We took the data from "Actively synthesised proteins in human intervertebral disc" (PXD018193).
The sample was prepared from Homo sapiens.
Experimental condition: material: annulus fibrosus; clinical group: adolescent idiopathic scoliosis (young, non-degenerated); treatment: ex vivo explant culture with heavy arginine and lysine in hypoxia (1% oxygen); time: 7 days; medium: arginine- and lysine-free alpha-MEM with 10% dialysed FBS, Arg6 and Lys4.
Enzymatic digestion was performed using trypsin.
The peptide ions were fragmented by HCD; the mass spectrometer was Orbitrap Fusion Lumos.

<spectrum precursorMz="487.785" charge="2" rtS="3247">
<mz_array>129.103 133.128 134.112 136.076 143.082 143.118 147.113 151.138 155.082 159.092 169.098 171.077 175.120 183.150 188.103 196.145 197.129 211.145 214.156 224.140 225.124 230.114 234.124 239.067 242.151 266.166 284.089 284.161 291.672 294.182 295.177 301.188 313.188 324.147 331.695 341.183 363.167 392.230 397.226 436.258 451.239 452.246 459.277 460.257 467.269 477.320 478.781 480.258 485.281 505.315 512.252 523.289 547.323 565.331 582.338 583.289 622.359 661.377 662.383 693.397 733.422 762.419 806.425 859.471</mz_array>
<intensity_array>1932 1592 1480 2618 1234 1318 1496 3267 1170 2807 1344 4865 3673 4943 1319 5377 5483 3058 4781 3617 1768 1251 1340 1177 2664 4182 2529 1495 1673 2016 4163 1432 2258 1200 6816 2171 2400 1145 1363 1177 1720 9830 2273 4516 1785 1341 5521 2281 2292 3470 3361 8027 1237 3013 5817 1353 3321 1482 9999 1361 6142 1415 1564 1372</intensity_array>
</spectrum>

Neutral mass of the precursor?
973.555 Da, obtained as 2 × (m/z − 1.00728).

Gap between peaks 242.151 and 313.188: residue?
The gap equals 71.037 and corresponds to alanine (A), which has a residue mass of 71.037.

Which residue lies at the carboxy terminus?
Lysine (K).

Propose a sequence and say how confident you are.
QLAPIWDK[Label:2H(4)] (firm)

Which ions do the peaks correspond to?
* 662.383 = y5
* 452.246 = y3
* 331.695 = y5++
* 733.422 = y6
* 478.781 = p-H2O++
* 183.150 = PI-CO internal
* 214.156 = a2
* 266.166 = y2
* 295.177 = b3-H2O
* 224.140 = b2-H2O
* 505.315 = b5-H2O
* 512.252 = PIWD internal
* 151.138 = y1
* 211.145 = PI internal
* 565.331 = y4
* 159.092 = imm. W
* 242.151 = b2
* 313.188 = b3
* 225.124 = b2-NH3
* 133.128 = y1-H2O
* 806.425 = b7-H2O
* 134.112 = y1-NH3
* 397.226 = PIW internal
* 169.098 = AP internal
* 547.323 = y4-H2O
* 392.230 = b4-H2O

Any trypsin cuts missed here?
No missed sites.

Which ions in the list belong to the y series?
y1, y2, y3, y4, y5 and y6.